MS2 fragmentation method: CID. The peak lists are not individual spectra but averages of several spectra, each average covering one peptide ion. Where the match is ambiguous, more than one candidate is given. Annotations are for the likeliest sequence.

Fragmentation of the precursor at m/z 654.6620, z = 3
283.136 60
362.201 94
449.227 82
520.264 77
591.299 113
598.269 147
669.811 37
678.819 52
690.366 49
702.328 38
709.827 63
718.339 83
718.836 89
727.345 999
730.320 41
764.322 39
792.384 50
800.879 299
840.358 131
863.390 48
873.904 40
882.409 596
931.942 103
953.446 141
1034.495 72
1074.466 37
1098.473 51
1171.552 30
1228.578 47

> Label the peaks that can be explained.
449.227 [y4]; 520.264 [y5]; 591.299 [y6]; 690.366 [y7]; 1034.495 [y10]; 1171.552 [y11]; 1228.578 [y12]; 678.819 [y13++]; 727.345 [y14++]; 882.409 [y16++]; 931.942 [y17++]; 362.201 [b3]; 800.879 [b15++]; 669.811 [y13-H2O++]; 718.339 [y14-H2O++]; 718.836 [y14-NH3++]; 873.904 [y16-NH3++]; 283.136 [int PQG]

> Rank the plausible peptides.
{"VVYFPQGHSEQVAASTNK": 0.99}

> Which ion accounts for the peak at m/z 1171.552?
For m/z 1171.552, the assignment is y11: the last 11 residues (HSEQVAASTNK), charge 1+.

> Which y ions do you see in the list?
y4, y5, y6, y7, y10, y11, y12, y13, y14, y16 and y17.